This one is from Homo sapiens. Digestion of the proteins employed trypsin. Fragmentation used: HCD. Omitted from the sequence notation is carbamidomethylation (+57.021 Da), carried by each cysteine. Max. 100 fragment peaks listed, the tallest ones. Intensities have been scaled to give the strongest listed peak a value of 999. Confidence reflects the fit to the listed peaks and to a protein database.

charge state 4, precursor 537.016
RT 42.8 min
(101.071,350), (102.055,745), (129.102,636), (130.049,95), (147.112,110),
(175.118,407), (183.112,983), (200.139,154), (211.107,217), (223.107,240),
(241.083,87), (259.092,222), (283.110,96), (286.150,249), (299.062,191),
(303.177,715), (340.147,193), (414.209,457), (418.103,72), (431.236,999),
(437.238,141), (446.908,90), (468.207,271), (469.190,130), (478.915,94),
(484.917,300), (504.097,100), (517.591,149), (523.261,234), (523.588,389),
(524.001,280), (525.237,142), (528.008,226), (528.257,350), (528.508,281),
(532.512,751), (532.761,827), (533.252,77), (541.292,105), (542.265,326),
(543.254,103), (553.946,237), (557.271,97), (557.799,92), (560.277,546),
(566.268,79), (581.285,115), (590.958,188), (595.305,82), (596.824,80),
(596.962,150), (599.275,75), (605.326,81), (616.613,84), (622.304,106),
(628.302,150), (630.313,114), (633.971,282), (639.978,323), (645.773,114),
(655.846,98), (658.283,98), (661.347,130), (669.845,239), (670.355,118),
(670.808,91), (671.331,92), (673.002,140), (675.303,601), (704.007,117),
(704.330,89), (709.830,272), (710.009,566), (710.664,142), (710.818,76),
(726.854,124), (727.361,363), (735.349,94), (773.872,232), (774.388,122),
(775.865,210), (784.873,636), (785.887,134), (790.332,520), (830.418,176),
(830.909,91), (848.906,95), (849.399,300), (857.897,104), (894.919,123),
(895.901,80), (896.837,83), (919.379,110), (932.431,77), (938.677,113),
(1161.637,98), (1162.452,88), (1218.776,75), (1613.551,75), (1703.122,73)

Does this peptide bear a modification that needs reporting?
No, none.

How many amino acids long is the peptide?
17 residues.

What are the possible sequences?
QVEELKKKDQEDDEQQR (99%)

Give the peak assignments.
y1 175.118; y2 303.177; y3 431.236; y4 560.277; y5 675.303; y6 790.332; y7 919.379; y9 1162.452; y10^2 645.773; y11^2 709.830; y12^2 773.872; y13^2 830.418; y13^3 553.946; y14^3 596.962; y15^3 639.978; y16^3 673.002; b14^2 857.897; y2-17 286.150; y3-17 414.209; y4-18 542.265; y4-17 543.254; y5-17 658.283; b2-17 211.107; b3-17 340.147; b4-18 468.207; b4-17 469.190; b5-18 581.285; b9-17^2 541.292; b10-17^2 605.326; b11-17^2 669.845; b12-17^2 727.361; b13-17^2 784.873; b14-18^2 848.906; b14-17^2 849.399; a1 101.071; a2 200.139; prec-18^4 532.512; prec-17^4 532.761; EE-18 internal 241.083; EE internal 259.092; Imm-E 102.055

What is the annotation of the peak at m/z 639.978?
What appears at m/z 639.978 is y15^3, namely the last 15 residues (EELKKKDQEDDEQQR), charge 3+.

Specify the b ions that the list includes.
b14.